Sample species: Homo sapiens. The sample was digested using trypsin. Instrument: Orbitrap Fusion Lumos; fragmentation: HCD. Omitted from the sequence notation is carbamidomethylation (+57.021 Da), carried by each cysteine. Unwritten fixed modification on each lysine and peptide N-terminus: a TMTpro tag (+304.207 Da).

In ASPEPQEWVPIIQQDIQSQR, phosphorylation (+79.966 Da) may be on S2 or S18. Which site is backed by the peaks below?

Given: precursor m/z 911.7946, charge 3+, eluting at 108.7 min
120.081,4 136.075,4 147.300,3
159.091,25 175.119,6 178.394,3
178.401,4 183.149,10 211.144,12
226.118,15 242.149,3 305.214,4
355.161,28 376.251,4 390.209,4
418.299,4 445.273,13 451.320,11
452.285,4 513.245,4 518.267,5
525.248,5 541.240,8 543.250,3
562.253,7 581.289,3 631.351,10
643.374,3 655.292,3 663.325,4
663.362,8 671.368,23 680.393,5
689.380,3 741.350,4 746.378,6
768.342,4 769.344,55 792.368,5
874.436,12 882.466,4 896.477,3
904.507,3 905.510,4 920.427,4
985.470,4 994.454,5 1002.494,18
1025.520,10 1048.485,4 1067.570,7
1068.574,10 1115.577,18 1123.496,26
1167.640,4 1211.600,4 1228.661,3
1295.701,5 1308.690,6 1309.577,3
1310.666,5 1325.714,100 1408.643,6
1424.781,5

Ion evidence (b4 at 769.344, b7 at 1123.496 and y11 at 1325.714) fits S2, not S18. AS(+79.97)PEPQEWVPIIQQDIQSQR, with S2 as the site.

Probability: 99%
Ion assignments: W immonium = 159.091 | y1 = 175.119 | int PI-CO = 183.149 | int PI = 211.144 | int PQ = 226.118 | int IQ = 242.149 | cleaved tag = 305.214 | int EPQ = 355.161 | b1 = 376.251 | y3 = 390.209 | b2-H3PO4 = 445.273 | int PIIQ = 452.285 | y4 = 518.267 | int PQEW = 541.240 | b2 = 543.250 | y5 = 631.351 | y11^2+ = 663.362 | b4-H3PO4 = 671.368 | a4 = 741.350 | y6 = 746.378 | b4 = 769.344 | y7 = 874.436 | b6-H3PO4 = 896.477 | y8-NH3 = 985.470 | b6 = 994.454 | y8 = 1002.494 | b7-H3PO4 = 1025.520 | y9 = 1115.577 | b7 = 1123.496 | b8-H3PO4 = 1211.600 | y10 = 1228.661 | y11-NH3 = 1308.690 | b8 = 1309.577 | b9-H3PO4 = 1310.666 | y11 = 1325.714 | b9 = 1408.643 | y12 = 1424.781